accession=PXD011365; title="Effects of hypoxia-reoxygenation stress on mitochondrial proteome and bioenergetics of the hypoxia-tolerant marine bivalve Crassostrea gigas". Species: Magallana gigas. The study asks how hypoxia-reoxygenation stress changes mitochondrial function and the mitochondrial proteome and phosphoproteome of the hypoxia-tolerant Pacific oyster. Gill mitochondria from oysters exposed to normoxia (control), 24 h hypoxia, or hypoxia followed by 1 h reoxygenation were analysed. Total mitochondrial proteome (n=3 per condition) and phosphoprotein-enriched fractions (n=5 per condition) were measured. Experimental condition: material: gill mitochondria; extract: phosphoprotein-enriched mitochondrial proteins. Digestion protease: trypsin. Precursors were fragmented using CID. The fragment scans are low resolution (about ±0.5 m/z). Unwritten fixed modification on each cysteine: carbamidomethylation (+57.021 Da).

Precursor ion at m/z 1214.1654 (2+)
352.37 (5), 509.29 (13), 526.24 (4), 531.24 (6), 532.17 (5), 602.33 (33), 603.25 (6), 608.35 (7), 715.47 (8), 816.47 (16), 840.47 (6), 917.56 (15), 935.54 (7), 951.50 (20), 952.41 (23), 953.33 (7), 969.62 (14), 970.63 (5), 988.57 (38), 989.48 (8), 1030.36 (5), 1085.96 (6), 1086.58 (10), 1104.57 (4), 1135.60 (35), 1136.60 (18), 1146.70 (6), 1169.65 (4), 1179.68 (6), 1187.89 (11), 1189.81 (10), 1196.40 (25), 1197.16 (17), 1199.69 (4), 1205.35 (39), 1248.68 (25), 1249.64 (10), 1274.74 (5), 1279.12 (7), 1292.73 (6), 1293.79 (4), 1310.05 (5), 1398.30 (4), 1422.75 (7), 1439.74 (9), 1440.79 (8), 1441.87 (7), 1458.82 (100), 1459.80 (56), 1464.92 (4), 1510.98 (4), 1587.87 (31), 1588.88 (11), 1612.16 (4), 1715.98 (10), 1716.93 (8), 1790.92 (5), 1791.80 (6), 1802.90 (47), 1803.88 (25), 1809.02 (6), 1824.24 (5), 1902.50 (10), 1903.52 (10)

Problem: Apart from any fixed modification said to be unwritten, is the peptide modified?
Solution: No modification to report.

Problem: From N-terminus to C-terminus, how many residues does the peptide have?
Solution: It contains 22 residues.

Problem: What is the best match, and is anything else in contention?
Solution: QQIGVVSQEPILFATTIAENIR
Chance of being right: 0.99

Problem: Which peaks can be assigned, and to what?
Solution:
531.24 y4
602.33 y5
715.47 y6
816.47 y7
917.56 y8
988.57 y9
1135.60 y10
1248.68 y11
1458.82 y13
1587.87 y14
1715.98 y15
1802.90 y16
1086.58 y20(2+)
526.24 b5
840.47 b8
969.62 b9
1179.68 b11
1292.73 b12
1439.74 b13
1510.98 b14
509.29 b5-NH3
608.35 b6-NH3
951.50 b9-H2O
952.41 b9-NH3
1274.74 b12-H2O
1422.75 b13-NH3
1809.02 b17-NH3
1205.35 prec-H2O(2+)
603.25 y5 iso1
953.33 b9-NH3 iso1
989.48 y9 iso1
1136.60 y10 iso1
1249.64 y11 iso1
1293.79 b12 iso1
1459.80 y13 iso1
1588.88 y14 iso1
1716.93 y15 iso1
1803.88 y16 iso1